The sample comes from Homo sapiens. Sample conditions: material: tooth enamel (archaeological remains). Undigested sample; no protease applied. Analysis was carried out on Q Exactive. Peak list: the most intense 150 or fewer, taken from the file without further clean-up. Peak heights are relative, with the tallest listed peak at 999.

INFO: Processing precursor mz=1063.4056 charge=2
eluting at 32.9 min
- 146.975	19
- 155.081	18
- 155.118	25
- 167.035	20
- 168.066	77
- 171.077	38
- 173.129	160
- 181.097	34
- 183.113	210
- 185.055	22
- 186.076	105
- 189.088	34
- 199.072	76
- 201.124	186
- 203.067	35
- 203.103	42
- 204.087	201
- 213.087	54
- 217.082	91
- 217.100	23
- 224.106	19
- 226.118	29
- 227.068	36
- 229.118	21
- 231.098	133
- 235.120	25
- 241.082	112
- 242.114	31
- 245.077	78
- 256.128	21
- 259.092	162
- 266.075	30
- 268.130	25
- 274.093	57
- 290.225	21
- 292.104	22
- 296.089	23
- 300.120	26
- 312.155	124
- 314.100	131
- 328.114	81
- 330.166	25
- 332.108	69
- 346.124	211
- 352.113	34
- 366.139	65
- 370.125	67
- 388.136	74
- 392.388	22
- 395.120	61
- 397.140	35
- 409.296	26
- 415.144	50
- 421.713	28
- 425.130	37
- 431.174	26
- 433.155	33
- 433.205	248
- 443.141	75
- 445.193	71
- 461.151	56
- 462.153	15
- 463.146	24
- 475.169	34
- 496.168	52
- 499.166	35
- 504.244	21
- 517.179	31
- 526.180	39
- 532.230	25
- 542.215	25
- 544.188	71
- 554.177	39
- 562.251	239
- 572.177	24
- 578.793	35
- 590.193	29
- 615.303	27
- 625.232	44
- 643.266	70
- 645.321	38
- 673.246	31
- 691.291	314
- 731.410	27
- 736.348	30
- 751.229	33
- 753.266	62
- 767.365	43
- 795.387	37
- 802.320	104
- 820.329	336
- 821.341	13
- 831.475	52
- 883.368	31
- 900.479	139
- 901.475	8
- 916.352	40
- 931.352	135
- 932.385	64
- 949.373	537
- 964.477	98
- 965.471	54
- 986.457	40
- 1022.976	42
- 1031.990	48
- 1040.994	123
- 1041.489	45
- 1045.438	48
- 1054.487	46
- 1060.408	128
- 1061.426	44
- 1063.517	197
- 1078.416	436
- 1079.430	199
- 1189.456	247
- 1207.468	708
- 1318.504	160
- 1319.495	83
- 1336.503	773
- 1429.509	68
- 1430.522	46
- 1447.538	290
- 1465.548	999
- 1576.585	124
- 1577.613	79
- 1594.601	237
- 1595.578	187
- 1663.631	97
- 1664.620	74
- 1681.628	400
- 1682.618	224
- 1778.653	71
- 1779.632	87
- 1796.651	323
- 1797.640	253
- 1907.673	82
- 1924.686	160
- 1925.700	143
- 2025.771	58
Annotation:
- 1465.548: y11
- 1336.503: y10
- 1207.468: y9
- 949.373: y7
- 1078.416: y8
- 1681.628: y13
- 820.329: y6
- 1796.651: y14
- 691.291: y5
- 1447.538: y11-H2O
- 1797.640: y14 iso1
- 433.205: y3
- 1189.456: y9-H2O
- 562.251: y4
- 1594.601: y12
- 1682.618: y13 iso1
- 346.124: TED internal
- 183.113: b2-H2O
- 201.124: b2
- 259.092: y2-H2O
- 1318.504: y10-H2O
- 173.129: a2
- 231.098: TE internal
- 314.100: EDS-H2O internal
- 1060.408: y8-H2O
- 312.155: b3-H2O
- 1576.585: y12-H2O
- 802.320: y6-H2O
- 1663.631: y13-H2O
- 217.082: SE internal
- 1779.632: y14-NH3
- 1907.673: y15-H2O
- 328.114: TED-H2O internal
- 245.077: ED internal
- 199.072: SE-H2O internal
- 388.136: EEE internal
- 445.193: b4
- 1778.653: y14-H2O
- 643.266: b6-H2O
- 332.108: EDS internal
- 370.125: EEE-H2O internal
- 461.151: EDSE internal
- 213.087: TE-H2O internal
- 203.103: TE-CO internal
- 916.352: b15-H2O^2
- 227.068: ED-H2O internal
- 203.067: DS internal
- 189.088: SE-CO internal
- 475.169: SEEE internal
- 433.155: TEDS internal
- 517.179: EEEE internal
- 330.166: b3
- 532.230: b5
- 185.055: DS-H2O internal
- 462.153: EDSE internal iso1
Best match: VTEDSEEEEEEEEEREE - high
Formula: C82H124N20O46; Error: -0.6 ppm; Source protein: Fibulin-2 (FBLN2, P98095); Position in protein: 273-289; Organism: Homo sapiens; Neutral mass: 2124.797 Da; Stretches of unproven order: V1-T2, R15-E17